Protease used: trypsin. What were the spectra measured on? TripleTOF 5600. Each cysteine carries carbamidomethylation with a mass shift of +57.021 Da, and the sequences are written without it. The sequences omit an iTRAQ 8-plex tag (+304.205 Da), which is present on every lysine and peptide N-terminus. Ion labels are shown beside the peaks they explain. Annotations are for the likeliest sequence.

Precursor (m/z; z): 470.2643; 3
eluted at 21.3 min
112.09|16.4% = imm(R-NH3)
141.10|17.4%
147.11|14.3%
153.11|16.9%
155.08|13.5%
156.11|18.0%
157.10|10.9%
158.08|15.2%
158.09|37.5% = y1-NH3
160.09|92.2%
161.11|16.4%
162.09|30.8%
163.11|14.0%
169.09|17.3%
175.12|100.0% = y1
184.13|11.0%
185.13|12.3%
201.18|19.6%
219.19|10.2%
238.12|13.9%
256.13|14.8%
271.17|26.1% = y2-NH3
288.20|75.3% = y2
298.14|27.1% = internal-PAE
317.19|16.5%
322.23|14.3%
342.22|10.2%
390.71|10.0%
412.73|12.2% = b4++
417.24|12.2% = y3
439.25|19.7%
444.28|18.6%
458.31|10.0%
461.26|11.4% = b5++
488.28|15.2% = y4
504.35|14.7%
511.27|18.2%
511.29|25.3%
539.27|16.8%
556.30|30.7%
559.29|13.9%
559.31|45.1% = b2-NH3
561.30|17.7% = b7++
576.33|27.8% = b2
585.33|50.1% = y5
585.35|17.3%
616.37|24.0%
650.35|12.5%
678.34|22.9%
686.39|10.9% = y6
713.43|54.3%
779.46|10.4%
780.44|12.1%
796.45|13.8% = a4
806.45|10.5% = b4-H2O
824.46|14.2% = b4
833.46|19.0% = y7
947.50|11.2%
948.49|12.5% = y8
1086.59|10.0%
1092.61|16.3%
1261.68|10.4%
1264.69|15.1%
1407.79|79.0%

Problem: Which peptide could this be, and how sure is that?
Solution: RDFTPAELR - secure

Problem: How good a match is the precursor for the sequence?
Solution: Calc. m/z 470.2665, error -4.7 ppm.

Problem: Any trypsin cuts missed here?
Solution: It contains 1, located after R1.

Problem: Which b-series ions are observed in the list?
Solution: b2, b4, b5 and b7.

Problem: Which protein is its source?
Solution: Membrane-associated progesterone receptor component 1 (Pgrmc1, O55022), residues 71 to 79.